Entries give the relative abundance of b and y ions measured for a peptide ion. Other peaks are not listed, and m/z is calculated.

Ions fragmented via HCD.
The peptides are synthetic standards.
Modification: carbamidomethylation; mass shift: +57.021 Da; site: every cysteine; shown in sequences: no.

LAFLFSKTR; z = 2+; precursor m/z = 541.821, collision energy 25
175.119	3	y1
185.128	23	b2
276.167	6	y2
319.685	3	y5 2+
332.197	37	b3
376.227	12	y6 2+
404.262	5	y3
445.281	10	b4
449.761	100	y7 2+
485.279	38	y8 2+
491.294	27	y4
592.349	4	b5
638.362	64	y5
751.446	31	y6
898.515	31	y7
908.524	2	b8
969.552	5	y8

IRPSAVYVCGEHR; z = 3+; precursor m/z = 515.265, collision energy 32
156.593	2	y2 2+
175.119	12	y1
249.625	2	y4 2+
270.192	4	b2
312.178	18	y2
312.695	4	b6 2+
329.640	19	y5 2+
379.174	10	y6 2+
394.227	7	b7 2+
441.220	3	y3
443.761	2	b8 2+
454.277	1	b4
460.706	5	y7 2+
498.242	40	y4
525.314	33	b5
624.383	86	b6
658.273	100	y5
757.341	37	y6
787.446	63	b7
886.515	11	b8
920.404	13	y7

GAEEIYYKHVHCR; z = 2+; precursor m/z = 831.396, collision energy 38
129.066	60	b2
175.119	39	y1
258.108	80	b3
335.150	22	y2
387.151	91	b4
472.209	32	y3
571.277	49	y4
708.336	100	y5
836.431	57	y6
999.494	95	y7
1162.557	100	y8
1275.641	42	y9

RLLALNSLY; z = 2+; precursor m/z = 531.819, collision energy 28
182.081	58	y1
284.202	3	b5 2+
295.165	15	y2
341.224	10	b6 2+
382.197	2	y3
383.277	5	b3
384.740	42	b7 2+
454.314	13	b4
567.398	25	b5
681.441	32	b6
768.473	100	b7
881.557	64	b8

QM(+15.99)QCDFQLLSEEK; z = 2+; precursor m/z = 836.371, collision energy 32
147.113	18	y1
276.101	28	b2
276.155	32	y2
404.160	10	b3
405.198	14	y3
492.230	100	y4
605.314	54	y5
718.398	41	y6
826.286	3	b6
846.457	17	y7
954.344	3	b7
993.525	26	y8
1108.552	25	y9
1268.583	28	y10
1396.641	17	y11

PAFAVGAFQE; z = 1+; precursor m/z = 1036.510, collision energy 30
169.097	21	b2
316.166	48	b3
387.203	100	b4
423.187	5	y3
486.271	26	b5
543.293	18	b6
614.330	26	b7
650.314	11	y6
721.352	2	y7
761.398	8	b8
889.457	5	b9

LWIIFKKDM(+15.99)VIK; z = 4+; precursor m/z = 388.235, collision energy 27
147.113	30	y1
260.197	12	y2
300.171	38	b2
375.215	3	y6 2+
379.895	3	y9 3+
413.255	7	b3
417.590	14	y10 3+
439.262	29	y7 2+
479.616	10	y11 3+
506.301	8	y4
512.797	74	y8 2+
569.339	100	y9 2+
621.328	18	y5
625.881	48	y10 2+
645.868	4	b10 2+
749.423	31	y6
877.518	21	y7
1024.586	11	y8

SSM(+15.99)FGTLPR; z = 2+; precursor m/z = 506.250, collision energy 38
175.071	8	b2
175.119	13	y1
272.172	34	y2
322.107	8	b3
385.256	12	y3
486.303	20	y4
543.325	93	y5
690.393	100	y6
837.429	4	y7

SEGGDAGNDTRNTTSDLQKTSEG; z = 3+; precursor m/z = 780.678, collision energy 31
205.082	4	y2
217.082	100	b2
274.103	17	b3
292.114	3	y3
331.125	5	b4
393.162	5	y4
446.152	11	b5
482.733	2	y9 2+
517.189	3	b6
521.257	30	y5
530.718	1	b11 2+
649.315	13	y6
718.852	3	y13 2+
762.399	13	y7
769.376	23	y14 2+
789.817	2	b16 2+
826.890	10	y15 2+
877.426	6	y8
883.911	9	y16 2+
912.422	50	y17 2+
947.940	39	y18 2+
964.458	11	y9
974.436	3	b19 2+
1005.454	16	y19 2+
1024.959	8	b20 2+
1033.965	15	y20 2+
1060.429	2	b11
1062.475	100	y21 2+
1065.506	7	y10
1537.745	2	y14

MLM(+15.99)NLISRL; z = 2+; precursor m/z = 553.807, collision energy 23
132.102	4	y1
245.132	45	b2
288.203	14	y2
375.235	67	y3
392.167	29	b3
431.744	62	y7 2+
488.259	52	b8 2+
488.319	71	y4
506.210	14	b4
601.403	22	y5
619.294	35	b5
715.446	80	y6
732.378	13	b6
819.410	4	b7
862.482	100	y7
975.566	18	y8

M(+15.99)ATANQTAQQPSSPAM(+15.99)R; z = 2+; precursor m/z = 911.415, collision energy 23
490.244	32	y4
577.276	9	y5
633.266	9	b6
734.314	5	b7
761.361	100	y7
802.378	9	y15 2+
805.351	5	b8
889.420	23	y8
933.409	14	b9
1017.478	14	y9
1061.468	45	b10
1088.515	14	y10
1189.563	14	y11
1317.622	5	y12
1332.585	9	b13
1431.665	5	y13

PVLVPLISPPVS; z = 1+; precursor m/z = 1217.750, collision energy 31
197.128	26	b2
310.213	100	b3
409.281	78	b4
486.256	42	y5
506.334	20	b5
599.340	5	y6
619.418	37	b6
712.424	3	y7
732.502	28	b7
809.477	13	y8
916.587	2	b9

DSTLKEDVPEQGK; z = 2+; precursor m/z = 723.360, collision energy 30
147.113	9	y1
203.066	3	b2
204.134	37	y2
304.114	21	b3
332.193	26	y3
417.198	11	b4
461.235	6	y4
493.245	1	b9 2+
515.264	20	y9 2+
545.293	3	b5
558.288	100	y5
571.806	13	y10 2+
622.330	13	y11 2+
657.357	31	y6
665.846	24	y12 2+
674.336	13	b6
772.384	19	y7
789.362	24	b7
888.431	33	b8
901.426	40	y8
985.484	1	b9
1029.521	27	y9
1114.526	7	b10
1142.605	4	y10
1242.585	4	b11

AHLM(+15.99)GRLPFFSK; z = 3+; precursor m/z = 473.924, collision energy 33
147.113	50	y1
209.103	100	b2
234.145	37	y2
313.171	2	y5 2+
322.187	17	b3
341.676	6	b6 2+
381.213	12	y3
398.218	11	b7 2+
446.745	10	b8 2+
476.274	5	y8 2+
520.279	18	b9 2+
528.282	3	y4
549.792	11	y9 2+
593.813	6	b10 2+
606.334	32	y10 2+
625.334	11	y5
637.329	2	b11 2+
674.863	4	y11 2+
738.419	2	y6
795.429	3	b7
951.541	9	y8
1039.551	4	b9